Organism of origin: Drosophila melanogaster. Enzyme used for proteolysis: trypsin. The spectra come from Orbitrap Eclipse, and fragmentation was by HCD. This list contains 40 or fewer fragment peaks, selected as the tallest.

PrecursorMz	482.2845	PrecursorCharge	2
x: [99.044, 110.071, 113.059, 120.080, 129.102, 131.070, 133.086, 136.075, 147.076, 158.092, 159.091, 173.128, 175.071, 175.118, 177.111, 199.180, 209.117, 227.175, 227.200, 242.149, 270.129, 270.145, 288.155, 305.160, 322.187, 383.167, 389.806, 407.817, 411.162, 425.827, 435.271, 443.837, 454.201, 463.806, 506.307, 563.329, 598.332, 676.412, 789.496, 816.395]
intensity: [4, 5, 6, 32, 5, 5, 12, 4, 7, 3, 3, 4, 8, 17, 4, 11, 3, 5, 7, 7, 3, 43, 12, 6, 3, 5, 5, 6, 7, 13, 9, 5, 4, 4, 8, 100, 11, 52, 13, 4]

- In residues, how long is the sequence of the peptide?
  It has 9 residues.

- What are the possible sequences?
  SSLIGALFR
Confidence in the match: 99%

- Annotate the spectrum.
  {"120.080": "imm. F", "147.076": "a2", "158.092": "y1-NH3", "175.071": "b2", "175.118": "y1", "199.180": "internal LI-CO", "227.175": "internal LI", "242.149": "internal IGA", "270.145": "b3-H2O", "288.155": "b3", "305.160": "y2-NH3", "322.187": "y2", "435.271": "y3", "506.307": "y4", "563.329": "y5", "676.412": "y6", "789.496": "y7"}

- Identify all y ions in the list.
  y1, y2, y3, y4, y5, y6 and y7.

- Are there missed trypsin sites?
  Zero missed sites.

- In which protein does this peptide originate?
  RE51716p (CG5789, A8WHL5), residues 1178 to 1186; number of other genes with the same peptide: 1.

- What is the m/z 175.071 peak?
  For m/z 175.071, the assignment is b2: the first 2 residues (SS), charge 1+.